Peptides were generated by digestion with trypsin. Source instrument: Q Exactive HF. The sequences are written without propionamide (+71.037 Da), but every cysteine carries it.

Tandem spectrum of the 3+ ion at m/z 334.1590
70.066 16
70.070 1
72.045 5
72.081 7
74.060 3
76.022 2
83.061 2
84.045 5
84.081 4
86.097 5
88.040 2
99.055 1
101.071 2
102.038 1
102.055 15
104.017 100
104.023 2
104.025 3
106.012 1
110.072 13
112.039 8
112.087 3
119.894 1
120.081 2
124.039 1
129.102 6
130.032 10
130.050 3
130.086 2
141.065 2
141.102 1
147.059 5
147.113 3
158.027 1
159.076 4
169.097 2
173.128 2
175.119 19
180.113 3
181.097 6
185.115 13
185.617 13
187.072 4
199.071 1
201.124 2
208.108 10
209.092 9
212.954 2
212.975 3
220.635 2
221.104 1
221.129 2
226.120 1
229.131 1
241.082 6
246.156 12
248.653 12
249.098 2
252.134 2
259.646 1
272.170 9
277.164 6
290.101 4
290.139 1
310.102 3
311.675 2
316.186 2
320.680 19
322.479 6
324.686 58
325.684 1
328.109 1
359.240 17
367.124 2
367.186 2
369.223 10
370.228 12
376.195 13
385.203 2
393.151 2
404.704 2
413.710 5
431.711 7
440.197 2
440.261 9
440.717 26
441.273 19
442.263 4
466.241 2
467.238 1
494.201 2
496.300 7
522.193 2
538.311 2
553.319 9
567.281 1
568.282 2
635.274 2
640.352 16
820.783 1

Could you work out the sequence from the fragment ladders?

Since the precursor at m/z 334.1590 has charge 3+, its neutral mass is 999.455 Da.

y ladder (C-terminus first), start = water + proton (19.018):
y1 175.119: +156.101 = R
y2 246.156: +71.037 = A
y3 359.240: +113.084 = L/I
y4 496.300: +137.060 = H
y5 553.319: +57.019 = G
y6 640.352: +87.033 = S
The whole peptide (MH+) lies 360.11 above the last y ion, matching a gap (could be C(+71.04) + W, in either order)

These steps get as far as [360.11 Da]SGHLAR, leaving the gaps open. L = Leu or Ile.

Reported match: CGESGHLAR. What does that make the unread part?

360.11 = C[Propionamide]GE (calculated 360.110)
The whole peptide comes to 999.456 Da, against 999.455 measured.

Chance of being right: 99%
Peak assignments: immonium E-H2O (84.045); immonium L/I (86.097); immonium E (102.055); immonium H (110.072); immonium R-NH3 (112.087); a1 (147.059); y1 (175.119); y2-NH3 (229.131); y2 (246.156); y4++ (248.653); y5++ (277.164); y6-H2O++ (311.675); y6++ (320.680); y3 (359.240); y7-H2O++ (376.195); y7++ (385.203); y8-H2O++ (404.704); y8++ (413.710); y4 (496.300); y5 (553.319); y6 (640.352)